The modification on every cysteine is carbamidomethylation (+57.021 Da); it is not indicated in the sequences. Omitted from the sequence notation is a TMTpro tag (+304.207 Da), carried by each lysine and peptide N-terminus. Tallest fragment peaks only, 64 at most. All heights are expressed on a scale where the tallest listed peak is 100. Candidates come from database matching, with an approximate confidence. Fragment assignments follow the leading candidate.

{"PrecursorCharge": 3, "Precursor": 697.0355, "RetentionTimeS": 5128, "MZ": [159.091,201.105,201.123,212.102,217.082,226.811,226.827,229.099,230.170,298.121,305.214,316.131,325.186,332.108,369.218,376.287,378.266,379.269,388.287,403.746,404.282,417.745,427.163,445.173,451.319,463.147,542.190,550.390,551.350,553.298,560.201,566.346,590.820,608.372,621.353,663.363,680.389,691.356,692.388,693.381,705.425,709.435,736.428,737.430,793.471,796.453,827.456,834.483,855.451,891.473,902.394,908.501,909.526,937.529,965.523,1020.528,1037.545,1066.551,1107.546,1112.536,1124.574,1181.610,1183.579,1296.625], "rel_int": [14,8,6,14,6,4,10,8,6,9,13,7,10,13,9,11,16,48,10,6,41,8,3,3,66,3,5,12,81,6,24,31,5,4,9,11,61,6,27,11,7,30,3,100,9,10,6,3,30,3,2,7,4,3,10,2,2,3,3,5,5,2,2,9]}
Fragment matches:
- 737.430: b3
- 551.350: b2
- 451.319: y1
- 680.389: y3
- 404.282: b1
- 566.346: y2
- 709.435: a3
- 560.201: internal PMSED
- 159.091: Imm-W
- 332.108: internal SED
- 305.214: intact tag
- 376.287: a1
- 663.363: y3-NH3
- 965.523: b5
- 1296.625: b8
- 793.471: y4
- 298.121: internal PMS-H2O
- 229.099: internal PM
- 201.105: internal PM-CO
- 316.131: internal PMS
- 908.501: y5
- 217.082: internal SE
- 691.356: precursor-NH3+++
- 1124.574: y7
- 445.173: internal PMSE
- 891.473: y5-NH3
- 1107.546: y7-NH3
- 834.483: b4
- 937.529: a5
- 463.147: internal MSED
- 1037.545: y6
ID: VFWPMSEDINDK
Estimated probability: 0.99
Mods: only the fixed ones
Formula: C83[13C]14H147N17[15N]4O27S
Calculated monoisotopic mass: 2088.0847 Da
Bond coverage: 11 of 11
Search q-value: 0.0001
Organism: Bdellovibrio bacteriovorus
Precursor neutral mass: 2088.085 Da
Probably co-isolated: GGTTAYPNLLDMVK (3+, m/z 696.73): y2 550.390, b4 621.353, b5 692.388, y4 796.453, b6 855.451, b8 1066.551

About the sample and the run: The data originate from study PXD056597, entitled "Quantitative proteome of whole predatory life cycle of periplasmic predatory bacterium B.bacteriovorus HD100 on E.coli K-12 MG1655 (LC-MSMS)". Origin (species): Bdellovibrio bacteriovorus HD100. Sample conditions: strain: HD100 and K-12 MG1655; material: cell pellet; genotype: wild type; medium: Ca/HEPES buffer. The peptides come from proteins digested with trypsin. The instrument was Orbitrap Fusion Lumos.